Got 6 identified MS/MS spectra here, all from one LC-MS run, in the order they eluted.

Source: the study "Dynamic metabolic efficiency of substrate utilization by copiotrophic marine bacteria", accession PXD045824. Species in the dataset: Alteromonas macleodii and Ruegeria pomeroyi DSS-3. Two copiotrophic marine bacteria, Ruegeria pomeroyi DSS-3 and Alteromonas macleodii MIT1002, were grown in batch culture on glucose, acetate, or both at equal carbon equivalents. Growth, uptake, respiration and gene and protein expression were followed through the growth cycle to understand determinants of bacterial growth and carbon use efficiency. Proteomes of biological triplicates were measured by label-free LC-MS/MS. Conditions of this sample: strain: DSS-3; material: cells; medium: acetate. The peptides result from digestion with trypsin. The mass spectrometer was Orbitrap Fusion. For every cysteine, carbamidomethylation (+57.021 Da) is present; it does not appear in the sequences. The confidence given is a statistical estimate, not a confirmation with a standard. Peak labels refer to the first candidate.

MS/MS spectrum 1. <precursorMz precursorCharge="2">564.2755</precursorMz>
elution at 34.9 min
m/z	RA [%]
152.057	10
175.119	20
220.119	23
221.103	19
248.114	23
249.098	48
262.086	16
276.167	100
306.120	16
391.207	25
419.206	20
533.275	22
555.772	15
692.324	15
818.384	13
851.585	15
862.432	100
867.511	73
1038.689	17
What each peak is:
175.119 y1 +R
276.167 y2 +T
692.324 y6
862.432 y8 +GL
248.114 b2-H2O
249.098 b2-NH3
306.120 b3-NH3
419.206 b4-NH3
555.772 precursor-NH3++
Best match: QHGLVSDDTR, probability 0.90
Error: -0.2 ppm
Explained intensity: 60%
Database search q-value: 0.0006

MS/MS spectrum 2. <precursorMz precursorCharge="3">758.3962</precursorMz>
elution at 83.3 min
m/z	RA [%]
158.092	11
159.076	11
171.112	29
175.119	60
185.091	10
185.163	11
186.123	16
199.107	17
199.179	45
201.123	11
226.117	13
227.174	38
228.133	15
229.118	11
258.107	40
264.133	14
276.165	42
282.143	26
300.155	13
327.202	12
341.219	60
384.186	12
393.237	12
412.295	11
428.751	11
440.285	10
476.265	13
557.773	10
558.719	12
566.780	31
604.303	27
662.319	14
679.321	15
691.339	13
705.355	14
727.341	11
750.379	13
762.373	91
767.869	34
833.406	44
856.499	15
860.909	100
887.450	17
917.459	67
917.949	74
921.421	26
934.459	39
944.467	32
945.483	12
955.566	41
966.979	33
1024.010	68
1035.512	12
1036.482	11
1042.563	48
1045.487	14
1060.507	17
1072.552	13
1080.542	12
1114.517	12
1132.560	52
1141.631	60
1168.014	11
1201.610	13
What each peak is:
175.119 y1 +R
604.303 y6
705.355 y7 +T
762.373 y8 +G
833.406 y9 +A
934.459 y10 +T
1035.512 y11 +T
1132.560 y12 +P
566.780 y12++
662.319 b7
1042.563 b11
1141.631 b12 +V
158.092 y1-NH3
557.773 y12-H2O++
159.076 a2
226.117 int PAG
282.143 int PTT-H2O
300.155 int PTT
Best match: ADPAGIHPIVAVPTTAGTGSEVGR, probability 0.90
Error: -6.3 ppm
Explained intensity: 34%
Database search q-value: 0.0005

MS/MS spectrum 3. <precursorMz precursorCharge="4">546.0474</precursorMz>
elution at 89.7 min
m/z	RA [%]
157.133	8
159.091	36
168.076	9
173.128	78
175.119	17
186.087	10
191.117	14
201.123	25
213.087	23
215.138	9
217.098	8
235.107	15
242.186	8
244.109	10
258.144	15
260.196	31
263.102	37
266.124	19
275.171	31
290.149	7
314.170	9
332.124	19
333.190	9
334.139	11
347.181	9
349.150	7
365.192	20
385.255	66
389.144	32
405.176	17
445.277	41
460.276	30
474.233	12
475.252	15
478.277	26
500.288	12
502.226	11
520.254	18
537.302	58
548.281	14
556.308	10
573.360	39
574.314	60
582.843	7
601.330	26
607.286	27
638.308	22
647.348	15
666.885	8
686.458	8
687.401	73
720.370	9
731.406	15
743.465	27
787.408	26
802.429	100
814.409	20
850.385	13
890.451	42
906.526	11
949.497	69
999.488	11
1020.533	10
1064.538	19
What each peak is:
275.171 y2 +QK
520.254 y5 +GGM
607.286 y6 +S
720.370 y7 +L
582.843 b11++
666.885 b13++ +PA
731.406 b14++ +E
258.144 y2-NH3
999.488 y10-H2O
242.186 a3
Best match: VGLKPDVADRLPAELSGGMQK, probability 0.90
Error: -0.8 ppm
Explained intensity: 10%
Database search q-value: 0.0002
Probable second peptide in the scan: QGYGLIAEIK [z=2] - b2 186.087, y2 260.196, b3 349.150, y4 460.276, y5 573.360, y7 743.465, y8 906.526

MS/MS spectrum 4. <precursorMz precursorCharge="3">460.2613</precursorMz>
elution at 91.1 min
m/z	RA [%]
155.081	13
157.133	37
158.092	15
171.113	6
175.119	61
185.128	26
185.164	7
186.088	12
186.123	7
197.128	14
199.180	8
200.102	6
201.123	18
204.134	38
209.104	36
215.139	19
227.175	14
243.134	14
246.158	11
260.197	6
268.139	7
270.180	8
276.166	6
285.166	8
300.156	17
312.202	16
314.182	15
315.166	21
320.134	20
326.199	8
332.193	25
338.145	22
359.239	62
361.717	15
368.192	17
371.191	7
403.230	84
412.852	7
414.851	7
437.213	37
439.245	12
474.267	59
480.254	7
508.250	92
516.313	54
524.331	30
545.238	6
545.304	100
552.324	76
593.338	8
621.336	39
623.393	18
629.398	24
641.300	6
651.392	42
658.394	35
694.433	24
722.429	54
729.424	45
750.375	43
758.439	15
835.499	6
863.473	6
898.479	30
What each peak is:
204.134 y2 +GK
332.193 y3 +Q
403.230 y4 +A
516.313 y5 +L
629.398 y6 +L
758.439 y7 +E
209.104 b2 +HA
338.145 b3 +E
437.213 b4 +V
508.250 b5 +A
621.336 b6 +L
750.375 b7 +E
186.123 y2-H2O
314.182 y3-H2O
315.166 y3-NH3
320.134 b3-H2O
480.254 a5
593.338 a6
300.156 int AEV
371.191 int AEVA
Best match: HAEVALELLAQGK, probability 0.99
Error: +0.3 ppm
Explained intensity: 38%
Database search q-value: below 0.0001

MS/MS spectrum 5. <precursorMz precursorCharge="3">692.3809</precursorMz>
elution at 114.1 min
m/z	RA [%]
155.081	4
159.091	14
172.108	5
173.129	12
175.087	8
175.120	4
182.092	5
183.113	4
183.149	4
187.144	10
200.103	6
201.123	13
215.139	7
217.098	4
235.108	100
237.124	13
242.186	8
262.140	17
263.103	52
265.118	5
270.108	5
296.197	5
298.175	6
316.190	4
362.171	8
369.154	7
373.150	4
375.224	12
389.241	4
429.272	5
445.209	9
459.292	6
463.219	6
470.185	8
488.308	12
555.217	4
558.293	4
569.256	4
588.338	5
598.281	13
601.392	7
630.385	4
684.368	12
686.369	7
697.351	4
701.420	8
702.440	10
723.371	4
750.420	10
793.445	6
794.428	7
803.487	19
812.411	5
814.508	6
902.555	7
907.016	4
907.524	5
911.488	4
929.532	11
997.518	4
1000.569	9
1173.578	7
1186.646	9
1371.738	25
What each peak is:
262.140 y2 +DK
375.224 y3 +I
488.308 y4 +L
601.392 y5 +L
702.440 y6 +T
803.487 y7 +T
902.555 y8 +V
1371.738 y13
686.369 y13++
750.420 y14++ +K
907.016 y17++ +VTI
263.103 b2 +DF
362.171 b3 +V
463.219 b4 +T
1173.578 b11
445.209 b4-H2O
558.293 b5-H2O
235.108 a2
155.081 int PG
173.129 int VT-CO
183.113 int VT-H2O
187.144 int TI-CO
201.123 int VT
215.139 int TI
242.186 int IK
270.108 int PGD
429.272 int TTLL
470.185 int PGDAE
569.256 int PGDAEV
907.524 y17++ M+1
Best match: DFVTIKPGDAEVTTLLIDK, probability 0.99
Error: +0.5 ppm
Explained intensity: 65%
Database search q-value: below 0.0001

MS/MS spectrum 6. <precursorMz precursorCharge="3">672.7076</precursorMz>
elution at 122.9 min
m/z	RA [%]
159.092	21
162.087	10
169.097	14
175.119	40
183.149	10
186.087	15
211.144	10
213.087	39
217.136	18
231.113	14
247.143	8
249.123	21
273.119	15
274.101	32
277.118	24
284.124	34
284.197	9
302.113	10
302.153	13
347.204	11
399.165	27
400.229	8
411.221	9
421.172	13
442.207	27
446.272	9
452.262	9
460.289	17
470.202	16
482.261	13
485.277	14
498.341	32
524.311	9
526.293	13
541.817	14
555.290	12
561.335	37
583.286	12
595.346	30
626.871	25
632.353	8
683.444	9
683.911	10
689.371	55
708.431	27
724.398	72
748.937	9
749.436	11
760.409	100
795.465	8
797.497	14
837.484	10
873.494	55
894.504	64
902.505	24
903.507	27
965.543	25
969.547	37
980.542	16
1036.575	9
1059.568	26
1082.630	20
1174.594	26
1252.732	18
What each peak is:
175.119 y1 +R
347.204 y3 +TA
460.289 y4 +L
561.335 y5 +T
724.398 y6 +Y
837.484 y7 +I
894.504 y8 +G
965.543 y9 +A
1036.575 y10 +A
211.144 b2 +LP
524.311 b5 +LAE
595.346 b6 +A
708.431 b7 +I
795.465 b8 +S
980.542 b10 +GQ
183.149 a2
273.119 int SGQ
411.221 int PLAE
482.261 int PLAEA
Best match: LPLAEAISGQAAGIYTLTAR, probability 0.99
Error: -2.1 ppm
Explained intensity: 31%
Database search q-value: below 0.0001
Probable second peptide in the scan: APDWLAGWTGIR [z=2] - b2 169.097, b3 284.124, y4 446.272, b4 470.202, b5 583.286, y5 632.353, y6 689.371, y7 760.409, y8 873.494, y9 1059.568, y10 1174.594